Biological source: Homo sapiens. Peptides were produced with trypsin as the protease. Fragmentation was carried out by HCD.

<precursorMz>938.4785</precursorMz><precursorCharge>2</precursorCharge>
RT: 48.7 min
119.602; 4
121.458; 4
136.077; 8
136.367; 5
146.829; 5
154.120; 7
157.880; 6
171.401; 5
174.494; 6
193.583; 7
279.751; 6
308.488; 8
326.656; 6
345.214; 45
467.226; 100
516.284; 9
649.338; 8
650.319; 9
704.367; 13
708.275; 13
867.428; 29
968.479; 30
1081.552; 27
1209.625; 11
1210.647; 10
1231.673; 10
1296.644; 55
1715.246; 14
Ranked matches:
1. (pyro)-QALNGLSQLTYTSGNPTK - 99%
PTMs: cyclisation to pyroglutamate on the N-terminus; Theoretical neutral mass: 1874.9374 Da; Explained intensity: 75%; Bond coverage: 9 of 17; Protein: Uveal autoantigen with coiled-coil domains and ankyrin repeats (UACA, Q9BZF9); Location: 1333-1350; Stretches of unproven order: Q1-G5, T12-S13, G14-N15, P16-K18
Fragment matches: imm(Y) at 136.077, y3 at 345.214, b5 at 467.226, y5 at 516.284, b7-H2O at 649.338, b7-NH3 at 650.319, y7 at 704.367, y8 at 867.428, y9 at 968.479, y10 at 1081.552, y11 at 1209.625, y12 at 1296.644